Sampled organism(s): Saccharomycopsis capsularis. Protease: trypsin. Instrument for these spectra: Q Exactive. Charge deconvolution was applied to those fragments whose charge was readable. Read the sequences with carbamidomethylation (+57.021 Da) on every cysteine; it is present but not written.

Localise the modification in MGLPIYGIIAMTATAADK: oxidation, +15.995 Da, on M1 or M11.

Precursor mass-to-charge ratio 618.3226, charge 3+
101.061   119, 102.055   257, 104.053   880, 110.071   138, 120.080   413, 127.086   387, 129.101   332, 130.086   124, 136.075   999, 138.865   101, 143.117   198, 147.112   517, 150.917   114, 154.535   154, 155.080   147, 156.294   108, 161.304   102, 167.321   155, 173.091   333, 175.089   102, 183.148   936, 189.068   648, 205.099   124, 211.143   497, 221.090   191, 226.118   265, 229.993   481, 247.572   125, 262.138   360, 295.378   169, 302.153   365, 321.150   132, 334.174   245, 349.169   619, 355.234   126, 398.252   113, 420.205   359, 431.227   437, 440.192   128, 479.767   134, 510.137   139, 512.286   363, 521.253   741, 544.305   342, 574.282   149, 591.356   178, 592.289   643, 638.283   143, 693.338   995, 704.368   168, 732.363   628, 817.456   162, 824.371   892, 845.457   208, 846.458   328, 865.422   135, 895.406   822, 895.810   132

Judged by b2 at 189.068, y8 at 824.371 and y9 at 895.406, the fit is to M11 and not to M1. The modification resides on M11; written in full, MGLPIYGIIAM[+15.9949]TATAADK.

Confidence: almost certain
Peak annotations: imm. M at 104.053; y1-H2O at 129.101; y1-NH3 at 130.086; imm. Y at 136.075; y1 at 147.112; b2 at 189.068; y2 at 262.138; b3 at 302.153; internal-IYG at 334.174; internal-GIIA at 355.234; internal-PIYG at 431.227; b5 at 512.286; internal-PIYGI at 544.305; b7 at 732.363; a8 at 817.456; y8 at 824.371; b8 at 845.457; y9 at 895.406